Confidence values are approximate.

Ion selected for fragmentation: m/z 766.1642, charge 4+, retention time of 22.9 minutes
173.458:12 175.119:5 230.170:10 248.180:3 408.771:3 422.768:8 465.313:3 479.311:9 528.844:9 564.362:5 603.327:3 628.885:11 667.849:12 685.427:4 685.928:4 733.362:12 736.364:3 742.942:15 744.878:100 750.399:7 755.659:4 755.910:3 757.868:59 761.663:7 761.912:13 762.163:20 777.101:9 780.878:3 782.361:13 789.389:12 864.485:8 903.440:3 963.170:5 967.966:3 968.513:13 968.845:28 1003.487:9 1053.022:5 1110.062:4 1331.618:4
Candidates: {"[+229.1629]-K[+229.1629]QELVAELDQDEK[+229.1629]DQQNTSR": "99%"}
Calculated mass: 3060.6296 Da; Mass error: -0.6 ppm; Matched intensity: 43%; Taxon: Homo sapiens; Order not shown by the fragments: K1-E3, Q10-D11, K13-D14, Q15-S19
Labelled peaks: 175.119 is y1 | 230.170 is whole tag | 422.768 is b3^2 | 479.311 is b4^2 | 528.844 is b5^2 | 564.362 is b6^2 | 603.327 is y8^2 | 628.885 is b7^2 | 667.849 is y9^2 | 685.427 is b8^2 | 685.928 is b8^2 13C | 733.362 is y6 | 742.942 is b9^2 | 761.663 is precursor-H2O^4 | 761.912 is precursor-NH3^4 | 762.163 is precursor-NH3^4 13C | 777.101 is b14^3 | 780.878 is y11-NH3^2 | 789.389 is y11^2 | 864.485 is b11^2 | 903.440 is y13^2 | 967.966 is y14^2 | 1003.487 is y15^2 | 1053.022 is y16^2

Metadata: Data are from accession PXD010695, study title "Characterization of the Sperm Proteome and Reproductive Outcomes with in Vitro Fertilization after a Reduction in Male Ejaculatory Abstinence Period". The specimen is from Homo sapiens. The proteins had been digested by trypsin. Spectra were recorded on Orbitrap Fusion using HCD fragmentation.